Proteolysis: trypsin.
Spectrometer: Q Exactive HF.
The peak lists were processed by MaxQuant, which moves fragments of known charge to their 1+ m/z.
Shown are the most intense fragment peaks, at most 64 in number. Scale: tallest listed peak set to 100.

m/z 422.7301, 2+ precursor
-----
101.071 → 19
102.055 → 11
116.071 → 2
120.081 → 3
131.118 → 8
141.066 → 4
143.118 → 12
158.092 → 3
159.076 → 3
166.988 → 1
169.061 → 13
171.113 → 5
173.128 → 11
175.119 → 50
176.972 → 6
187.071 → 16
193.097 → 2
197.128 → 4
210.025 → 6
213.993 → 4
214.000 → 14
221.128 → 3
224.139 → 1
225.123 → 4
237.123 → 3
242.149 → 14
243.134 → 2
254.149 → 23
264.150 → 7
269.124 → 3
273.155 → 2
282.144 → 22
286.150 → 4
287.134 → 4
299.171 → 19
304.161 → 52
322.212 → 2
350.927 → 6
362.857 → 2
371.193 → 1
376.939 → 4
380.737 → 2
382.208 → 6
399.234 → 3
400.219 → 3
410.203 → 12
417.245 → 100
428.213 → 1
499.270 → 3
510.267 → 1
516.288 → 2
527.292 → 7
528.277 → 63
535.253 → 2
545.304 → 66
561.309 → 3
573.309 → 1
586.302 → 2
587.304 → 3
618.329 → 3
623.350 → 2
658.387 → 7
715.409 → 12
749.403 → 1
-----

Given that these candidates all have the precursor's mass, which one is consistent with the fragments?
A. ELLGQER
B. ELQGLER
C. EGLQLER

EGLQLER, candidate C.

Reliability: 0.99
What each peak is: 175.119 y1, 304.161 y2, 417.245 y3, 545.304 y4, 273.155 y4^2, 658.387 y5, 715.409 y6, 187.071 b2, 428.213 b4, 158.092 y1-NH3, 286.150 y2-H2O, 287.134 y2-NH3, 399.234 y3-H2O, 400.219 y3-NH3, 527.292 y4-H2O, 528.277 y4-NH3, 264.150 y4-H2O^2, 169.061 b2-H2O, 282.144 b3-H2O, 410.203 b4-H2O, 102.055 a1, 159.076 a2, 143.118 internal-GL-CO, 171.113 internal-GL, 225.123 internal-LE-H2O, 242.149 internal-LQ, 243.134 internal-LE, 299.171 internal-GLQ, 371.193 internal-QLE, 101.071 imm Q